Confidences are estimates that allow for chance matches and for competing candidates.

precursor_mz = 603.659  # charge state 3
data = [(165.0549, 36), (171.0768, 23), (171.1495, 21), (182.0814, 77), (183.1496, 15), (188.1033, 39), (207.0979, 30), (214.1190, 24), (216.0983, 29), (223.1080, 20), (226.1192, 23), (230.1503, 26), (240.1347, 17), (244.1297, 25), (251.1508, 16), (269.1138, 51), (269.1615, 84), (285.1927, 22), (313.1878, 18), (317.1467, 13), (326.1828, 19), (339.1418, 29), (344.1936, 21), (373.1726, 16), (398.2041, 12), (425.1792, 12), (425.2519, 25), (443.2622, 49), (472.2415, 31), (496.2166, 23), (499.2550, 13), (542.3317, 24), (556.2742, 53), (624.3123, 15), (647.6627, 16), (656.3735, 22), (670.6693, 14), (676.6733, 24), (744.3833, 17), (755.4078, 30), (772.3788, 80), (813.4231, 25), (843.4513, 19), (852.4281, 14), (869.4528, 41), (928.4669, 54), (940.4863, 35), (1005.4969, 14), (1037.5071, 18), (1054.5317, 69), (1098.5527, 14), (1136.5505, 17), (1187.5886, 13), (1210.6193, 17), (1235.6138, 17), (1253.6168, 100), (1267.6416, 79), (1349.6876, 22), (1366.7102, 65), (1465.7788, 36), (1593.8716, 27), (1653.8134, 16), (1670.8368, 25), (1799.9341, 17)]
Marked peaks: 269.1615 is y2 +HL, 398.2041 is y3 +E, 499.2550 is y4 +T, 556.2742 is y5 +G, 755.4078 is y7 +KA, 869.4528 is y8 +N, 940.4863 is y9 +A, 1054.5317 is y10 +N, 1210.6193 is y12 +GV, 1267.6416 is y13 +G, 1366.7102 is y14 +V, 1465.7788 is y15 +V, 1593.8716 is y16 +K, 216.0983 is b2 +NT, 344.1936 is b3 +K, 443.2622 is b4 +V, 542.3317 is b5 +V, 656.3735 is b7 +GG, 251.1508 is y2-H2O, 852.4281 is y8-NH3, 1037.5071 is y10-NH3, 1349.6876 is y14-NH3, 326.1828 is b3-H2O, 425.2519 is b4-H2O, 188.1033 is a2, 214.1190 is VN internal, 230.1503 is TK internal, 313.1878 is VVGG internal, 425.1792 is GTEH internal
Possible identities:
1. NTKVVGGVNANKAGTEHL [99%]
Mods: none
Molecular formula: C76H129N25O26
Calculated monoisotopic mass: 1807.9541 Da
Protein: Succinate--CoA ligase [ADP/GDP-forming] subunit alpha, mitochondrial (sucl-1, P53596)
Location: 57-74
Species: Caenorhabditis elegans

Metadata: Sample organism: Caenorhabditis elegans. Experimental condition: strain: syp-4::ha(ie29); gfp::cosa-1(meIs8); genotype: HA-tagged SYP-4, GFP-tagged COSA-1; material: meiotic nuclei from germline; time: young adult (48 hours after L1); medium: peptone-enriched nematode growth medium with E. coli OP50; treatment: bait: anti-HA antibody (SYP-4::HA); extract: anti-HA immunoprecipitation, in-gel digestion. The proteins underwent chymotrypsin digestion.